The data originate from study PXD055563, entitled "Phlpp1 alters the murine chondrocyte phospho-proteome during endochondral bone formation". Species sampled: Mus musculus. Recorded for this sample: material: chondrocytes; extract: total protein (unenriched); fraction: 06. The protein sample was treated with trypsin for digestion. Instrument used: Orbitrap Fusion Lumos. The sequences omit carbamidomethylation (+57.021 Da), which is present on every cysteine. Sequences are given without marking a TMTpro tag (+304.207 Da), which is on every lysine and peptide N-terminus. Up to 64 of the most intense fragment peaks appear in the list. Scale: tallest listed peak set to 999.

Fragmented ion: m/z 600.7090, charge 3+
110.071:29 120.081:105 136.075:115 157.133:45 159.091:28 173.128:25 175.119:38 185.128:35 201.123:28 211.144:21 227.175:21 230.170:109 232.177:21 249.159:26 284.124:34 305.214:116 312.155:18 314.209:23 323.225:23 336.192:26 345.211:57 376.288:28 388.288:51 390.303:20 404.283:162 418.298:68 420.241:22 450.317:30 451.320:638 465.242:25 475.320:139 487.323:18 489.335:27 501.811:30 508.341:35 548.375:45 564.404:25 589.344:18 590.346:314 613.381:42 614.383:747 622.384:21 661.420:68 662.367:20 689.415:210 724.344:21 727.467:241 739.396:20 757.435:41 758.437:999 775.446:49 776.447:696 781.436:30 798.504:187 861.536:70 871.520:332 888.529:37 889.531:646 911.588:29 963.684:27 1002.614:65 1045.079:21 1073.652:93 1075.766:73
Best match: VAN[+0.9840]VSLLALYK, 99%
Theoretical neutral mass: 1799.1054 Da
Precursor error: -0.1 ppm
Intensity explained: 82%
Cleavages seen: 10 of 10
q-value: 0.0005
Taxon: Mus musculus
Peaks accounted for:
110.071 29 n/a
120.081 105 n/a
136.075 115 Y immonium
157.133 45 internal-LA-28
159.091 28 n/a
173.128 25 internal-SL-28
175.119 38 n/a
185.128 35 internal-LA
201.123 28 internal-SL
211.144 21 n/a
227.175 21 internal-LL
230.170 109 n/a
232.177 21 n/a
249.159 26 n/a
284.124 34 n/a
305.214 116 intact tag
312.155 18 n/a
314.209 23 internal-SLL
323.225 23 n/a
336.192 26 n/a
345.211 57 n/a
376.288 28 a1
388.288 51 n/a
390.303 20 n/a
404.283 162 b1
418.298 68 n/a
420.241 22 n/a
450.317 30 n/a
451.320 638 y1
465.242 25 n/a
475.320 139 b2
487.323 18 n/a
489.335 27 n/a
501.811 30 n/a
508.341 35 n/a
548.375 45 n/a
564.404 25 n/a
589.344 18 n/a
590.346 314 b3
613.381 42 n/a
614.383 747 y2
622.384 21 n/a
661.420 68 a4
662.367 20 n/a
689.415 210 b4
724.344 21 n/a
727.467 241 y3
739.396 20 n/a
757.435 41 n/a
758.437 999 b5-18
775.446 49 n/a
776.447 696 b5
781.436 30 n/a
798.504 187 y4
861.536 70 a6
871.520 332 b6-18
888.529 37 n/a
889.531 646 b6
911.588 29 y5
963.684 27 n/a
1002.614 65 b7
1045.079 21 n/a
1073.652 93 b8
1075.766 73 n/a